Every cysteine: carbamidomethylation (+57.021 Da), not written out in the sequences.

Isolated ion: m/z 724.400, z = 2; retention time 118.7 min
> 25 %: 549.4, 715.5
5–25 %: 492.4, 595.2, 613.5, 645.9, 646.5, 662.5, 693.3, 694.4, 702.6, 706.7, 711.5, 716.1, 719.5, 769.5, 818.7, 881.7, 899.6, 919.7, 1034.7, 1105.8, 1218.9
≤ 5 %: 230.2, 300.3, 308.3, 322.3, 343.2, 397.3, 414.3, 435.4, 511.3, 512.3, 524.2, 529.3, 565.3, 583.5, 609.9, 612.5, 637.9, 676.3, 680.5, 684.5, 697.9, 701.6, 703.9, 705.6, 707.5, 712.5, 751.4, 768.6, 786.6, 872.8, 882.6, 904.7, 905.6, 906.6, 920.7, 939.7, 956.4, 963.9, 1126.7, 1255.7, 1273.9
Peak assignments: y2 = 322.3; y3 = 435.4; y4 = 492.4; y5 = 549.4; y6 = 662.5; y7 = 719.5; y8 = 818.7; y9 = 919.7; y10 = 1034.7; y11 = 1105.8; y12 = 1218.9; y12(2+) = 609.9; b4 = 414.3; b5 = 529.3; b8 = 786.6; b9 = 899.6; b12 = 1126.7; b13 = 1273.9; y7-NH3 = 702.6; b4-NH3 = 397.3; b5-H2O = 511.3; b6-H2O = 612.5; b6-NH3 = 613.5; b7-H2O = 711.5; b8-H2O = 768.6; b8-NH3 = 769.5; b9-H2O = 881.7; b10-NH3 = 939.7; precursor-H2O(2+) = 715.5; y9 13C = 920.7
Rank 1: QTIADTVGIGGIFR
Confidence: 0.99
PTMs: none
Molecular formula: C64H106N18O20
Bond coverage: 12 of 13
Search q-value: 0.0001
From protein: Alpha-galactosidase (melA, O34645)

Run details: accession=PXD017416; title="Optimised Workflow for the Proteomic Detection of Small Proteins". Material from Bacillus subtilis subsp. subtilis str. 168 was analysed. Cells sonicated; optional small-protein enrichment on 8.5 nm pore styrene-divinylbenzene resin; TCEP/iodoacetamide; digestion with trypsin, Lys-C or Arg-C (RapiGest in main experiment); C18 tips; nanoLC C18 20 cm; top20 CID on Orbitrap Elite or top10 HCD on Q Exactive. Experimental condition: strain: 168 trp+; material: cells; extract: trypsin digest; method: LTQ Orbitrap Elite, CID. The digest was prepared with trypsin. Peptides were fragmented with CID. Fragment masses are of low resolution, good to about 0.5 m/z.